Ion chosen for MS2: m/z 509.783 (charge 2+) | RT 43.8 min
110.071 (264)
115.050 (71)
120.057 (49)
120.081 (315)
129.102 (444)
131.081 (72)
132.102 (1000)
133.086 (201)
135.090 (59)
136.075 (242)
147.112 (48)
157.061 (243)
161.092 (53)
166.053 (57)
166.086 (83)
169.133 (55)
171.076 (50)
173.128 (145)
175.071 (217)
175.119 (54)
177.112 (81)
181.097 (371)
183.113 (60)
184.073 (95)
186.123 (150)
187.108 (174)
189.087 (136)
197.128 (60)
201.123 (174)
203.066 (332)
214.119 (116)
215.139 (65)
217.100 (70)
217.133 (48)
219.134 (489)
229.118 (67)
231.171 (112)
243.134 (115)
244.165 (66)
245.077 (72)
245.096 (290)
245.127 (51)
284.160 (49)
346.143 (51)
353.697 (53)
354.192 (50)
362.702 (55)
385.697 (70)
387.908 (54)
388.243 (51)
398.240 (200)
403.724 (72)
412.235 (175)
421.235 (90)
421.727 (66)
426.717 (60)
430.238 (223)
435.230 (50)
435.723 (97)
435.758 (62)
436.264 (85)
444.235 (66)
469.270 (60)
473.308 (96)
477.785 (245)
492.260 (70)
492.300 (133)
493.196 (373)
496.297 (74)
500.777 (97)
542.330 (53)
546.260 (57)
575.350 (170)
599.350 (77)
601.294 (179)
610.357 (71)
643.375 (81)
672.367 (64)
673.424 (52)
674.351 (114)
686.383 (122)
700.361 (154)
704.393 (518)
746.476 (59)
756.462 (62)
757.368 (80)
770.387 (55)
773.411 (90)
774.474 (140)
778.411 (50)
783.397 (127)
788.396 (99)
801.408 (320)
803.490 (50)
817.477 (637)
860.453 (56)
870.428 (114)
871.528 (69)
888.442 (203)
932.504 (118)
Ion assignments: 132.102 = y1; 231.171 = y2; 473.308 = y4; 673.424 = y6; 774.474 = y7; 871.528 = y8; 436.264 = y8++; 245.096 = b2; 346.143 = b3; 546.260 = b5; 674.351 = b6; 788.396 = b7; 444.235 = b8++; 756.462 = y7-H2O; 181.097 = b2-CH4SO; 610.357 = b6-CH4SO; 770.387 = b7-H2O; 385.697 = b7-H2O++; 435.230 = b8-H2O++; 435.723 = b8-NH3++; 217.100 = a2; 477.785 = precursor-CH4SO++; 500.777 = precursor-H2O++
Candidate: M(+15.99)PTSLKNVL
ID confidence: 0.99
Other possibilities: none in contention
Mods: oxidation on M1
Calculated mass: 1017.5529 Da
Bonds covered: 7 of 8
From protein: Zinc finger BED domain-containing protein 5 (ZBED5, Q49AG3)
Location: 384-392
Species: Homo sapiens
Neutral mass: 1017.551 Da

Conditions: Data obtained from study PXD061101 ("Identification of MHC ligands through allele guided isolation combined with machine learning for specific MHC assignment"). Organism: Homo sapiens. Sample conditions: strain: LP-1; material: cell line MHC class I immunopeptides; extract: 50% acetonitrile C18 elution. Which protease was used? None; the peptides were measured undigested. Run on Q Exactive, fragmented with HCD.